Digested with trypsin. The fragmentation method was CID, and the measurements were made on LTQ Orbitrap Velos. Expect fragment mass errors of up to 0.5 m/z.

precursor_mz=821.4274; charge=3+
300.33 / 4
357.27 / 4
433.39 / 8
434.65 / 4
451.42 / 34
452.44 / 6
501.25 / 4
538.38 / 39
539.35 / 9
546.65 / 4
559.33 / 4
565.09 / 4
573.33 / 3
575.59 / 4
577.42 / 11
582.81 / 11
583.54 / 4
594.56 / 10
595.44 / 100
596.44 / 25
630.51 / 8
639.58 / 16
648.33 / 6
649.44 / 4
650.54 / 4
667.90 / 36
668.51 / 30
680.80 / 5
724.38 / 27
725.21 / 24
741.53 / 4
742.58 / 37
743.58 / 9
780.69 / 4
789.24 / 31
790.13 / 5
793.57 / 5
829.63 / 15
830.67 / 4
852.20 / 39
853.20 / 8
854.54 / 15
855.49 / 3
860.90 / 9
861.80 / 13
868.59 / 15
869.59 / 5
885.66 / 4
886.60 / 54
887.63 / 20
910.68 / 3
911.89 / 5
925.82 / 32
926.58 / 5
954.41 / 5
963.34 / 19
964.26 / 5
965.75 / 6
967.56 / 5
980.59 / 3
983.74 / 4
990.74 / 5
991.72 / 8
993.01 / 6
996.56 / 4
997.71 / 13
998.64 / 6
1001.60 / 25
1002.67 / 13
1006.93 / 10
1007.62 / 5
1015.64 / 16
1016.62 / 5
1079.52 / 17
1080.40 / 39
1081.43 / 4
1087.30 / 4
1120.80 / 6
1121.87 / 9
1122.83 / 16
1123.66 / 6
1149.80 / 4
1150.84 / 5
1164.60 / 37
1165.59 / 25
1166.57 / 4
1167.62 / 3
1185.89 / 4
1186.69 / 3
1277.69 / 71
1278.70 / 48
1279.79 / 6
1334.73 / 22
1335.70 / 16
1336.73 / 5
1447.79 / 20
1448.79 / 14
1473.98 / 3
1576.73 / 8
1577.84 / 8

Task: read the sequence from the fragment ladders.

At charge 3+, a precursor m/z of 821.4274 gives a neutral mass of 2461.260 Da.

y-ion series, C-terminus onward, starting at 19.018 (water plus a proton):
y1 451.42: +432.40 = K(+304.21)
y2 538.38: +86.96 = S
y3 595.44: +57.06 = G
y4 742.58: +147.14 = F
y5 829.63: +87.05 = S
y6 886.60: +56.97 = G
y7 1015.64: +129.04 = E
What remains between the final y ion and the whole peptide (MH+)? 1446.63 = an unresolved gap

From the N-terminus, the b series, with one proton (1.007) as its origin:
b? 854.54: +853.53 = an unresolved gap
b? 1001.60: +147.06 = F
b? 1164.60: +163.00 = Y
b? 1277.69: +113.09 = L/I
b? 1334.73: +57.04 = G
b? 1447.79: +113.06 = L/I

What the steps support is {853.53}FYLGLEGSFGSK[iTRAQ8plex]; they leave the rest open. L = Leu or Ile.

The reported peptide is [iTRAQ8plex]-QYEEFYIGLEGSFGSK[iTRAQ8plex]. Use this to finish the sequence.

The gap of 853.53 is [iTRAQ8plex]-QYEE, calculated 853.412.
The peptide's calculated mass is 2461.263 Da.

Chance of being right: 99%
Peak annotations: y1 +K[iTRAQ8plex] (451.42) | y2 +S (538.38) | y3 +G (595.44) | y4 +F (742.58) | y5 +S (829.63) | y6 +G (886.60) | y7 +E (1015.64) | y8²⁺ +L (565.09) | b4 (854.54) | b5 +F (1001.60) | b6 +Y (1164.60) | b6²⁺ (582.81) | b7 +I (1277.69) | b7²⁺ (639.58) | b8 +G (1334.73) | b8²⁺ (667.90) | b9 +L (1447.79) | b9²⁺ (724.38) | b10²⁺ +E (789.24) | b14²⁺ (963.34) | y3-H2O (577.42) | y6-H2O (868.59) | b12-H2O²⁺ (852.20) | b15-H2O²⁺ (997.71) | b1 or y1-H2O (433.39) | y1 M+1 (452.44) | y2 M+1 (539.35) | y4 M+1 (743.58) | y5 M+1 (830.67) | b4 M+1 (855.49) | y6 M+1 (887.63) | b5 M+1 (1002.67) | y7 M+1 (1016.62) | b6 M+1 (1165.59) | b7 M+1 (1278.70) | b8 M+1 (1335.70) | b9 M+1 (1448.79)